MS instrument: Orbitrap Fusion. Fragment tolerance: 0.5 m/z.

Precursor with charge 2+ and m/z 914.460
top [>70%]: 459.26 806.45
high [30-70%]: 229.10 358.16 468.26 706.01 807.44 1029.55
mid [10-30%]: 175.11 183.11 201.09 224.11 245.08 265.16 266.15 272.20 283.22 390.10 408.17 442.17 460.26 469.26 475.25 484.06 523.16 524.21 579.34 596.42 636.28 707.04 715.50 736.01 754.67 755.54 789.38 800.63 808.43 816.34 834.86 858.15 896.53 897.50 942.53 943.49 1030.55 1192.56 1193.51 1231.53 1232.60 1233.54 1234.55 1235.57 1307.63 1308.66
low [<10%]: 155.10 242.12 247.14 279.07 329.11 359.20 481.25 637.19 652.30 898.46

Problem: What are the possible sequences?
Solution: {"IDEYDYSK[Label:13C(6)15N(2)]PIQGQQK[Label:13C(6)15N(2)]": "99%"}

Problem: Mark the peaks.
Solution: y1+ = 155.10; y2+ = 283.22; y4+ = 468.26; y5+ = 596.42; y7+ = 806.45; y8+ = 942.53; y9+ = 1029.55; y10+ = 1192.56; y11+ = 1307.63; y12++ = 736.01; y13++ = 800.63; y14++ = 858.15; b2+ = 229.10; b3+ = 358.16; b5+ = 636.28; b10+ = 1232.60; y2-H2O+ = 265.16; y2-NH3+ = 266.15; y7-NH3+ = 789.38; a2+ = 201.09; b3+ isotope = 359.20; y4+ isotope = 469.26; y7+ isotope = 807.44; y8+ isotope = 943.49; y9+ isotope = 1030.55; y10+ isotope = 1193.51; b10+ isotope = 1233.54; y11+ isotope = 1308.66

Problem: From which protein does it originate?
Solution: Succinate dehydrogenase [ubiquinone] flavoprotein subunit, mitochondrial (SDHA, P31040), residues 601 to 615.

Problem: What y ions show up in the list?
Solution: y1, y2, y4, y5, y7, y8, y9, y10, y11, y12, y13 and y14.

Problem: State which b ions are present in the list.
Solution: b2, b3, b5 and b10.

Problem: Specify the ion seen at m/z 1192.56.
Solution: It is y10+ at m/z 1192.56: the last 10 residues (YSKPIQGQQK), charge 1+.